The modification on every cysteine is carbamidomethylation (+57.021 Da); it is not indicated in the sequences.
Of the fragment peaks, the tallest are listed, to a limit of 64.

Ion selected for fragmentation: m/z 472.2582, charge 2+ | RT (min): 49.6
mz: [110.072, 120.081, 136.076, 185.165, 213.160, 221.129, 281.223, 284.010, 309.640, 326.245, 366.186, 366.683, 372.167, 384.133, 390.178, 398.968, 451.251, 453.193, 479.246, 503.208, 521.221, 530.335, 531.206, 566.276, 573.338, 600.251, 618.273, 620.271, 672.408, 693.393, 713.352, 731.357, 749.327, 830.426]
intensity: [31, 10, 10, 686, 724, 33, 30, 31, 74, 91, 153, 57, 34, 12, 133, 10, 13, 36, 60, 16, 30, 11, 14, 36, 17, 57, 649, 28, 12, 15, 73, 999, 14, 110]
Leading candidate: IVLPMHSF (confidence 99%)
Mods: none | Monoisotopic mass: 942.4997 Da | Backbone bonds with an ion: 5 of 7 | Source protein: Trafficking protein particle complex subunit 10 (TRAPPC10, P48553) | Taxon: Homo sapiens | Precursor neutral mass: 942.502 Da | Residues the ladder does not order: H6-F8
Ions assigned: y3 +HSF = 390.18, y4 +M = 521.22, y5 +P = 618.27, y5(2+) = 309.64, y6 +L = 731.36, y6(2+) = 366.19, y7 +V = 830.43, b2 +IV = 213.16, b3 +L = 326.25, y3-H2O = 372.17, y4-H2O = 503.21, y6-H2O = 713.35, a2 = 185.17, int(PMHS) = 453.19, int(LPMH) = 479.25, immonium H = 110.07, immonium F = 120.08

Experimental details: Sampled organism(s): Homo sapiens. Note that fragmentation was by HCD.